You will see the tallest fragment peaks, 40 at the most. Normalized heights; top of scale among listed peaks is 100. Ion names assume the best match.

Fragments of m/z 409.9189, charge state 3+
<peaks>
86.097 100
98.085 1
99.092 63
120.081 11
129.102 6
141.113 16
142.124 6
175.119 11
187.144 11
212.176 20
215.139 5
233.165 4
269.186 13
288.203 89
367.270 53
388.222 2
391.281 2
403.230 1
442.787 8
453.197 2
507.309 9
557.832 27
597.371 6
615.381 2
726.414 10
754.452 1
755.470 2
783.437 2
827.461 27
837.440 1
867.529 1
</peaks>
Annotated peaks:
ion	m/z
Imm-L/I	86.097
y2	288.203
y9²⁺	557.832
a2	187.144
y1	175.119
y8²⁺	507.309
y7²⁺	442.787
y5-H2O	597.371
b2	215.139
y5	615.381
y3	403.230
y6-NH3	754.452
Peptide: ITELRVIDLR
ID confidence: 99%
Alternatives: none
Calculated mass: 1226.7347 Da | Precursor mass error: +0.2 ppm | Bond coverage: 7 of 9 | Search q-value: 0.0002 | Source protein: SAFB-like transcription modulator (Sltm, Q8CH25) | Taxon: Mus musculus | Residues whose order the peaks leave open: L4-R5, V6-I7

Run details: The sample derives from Mus musculus. Recorded for this sample: material: nuclear extract; extract: GFP-trap immunoprecipitate. The proteins had been digested by trypsin. Recorded with HCD fragmentation (instrument: Q Exactive HF-X).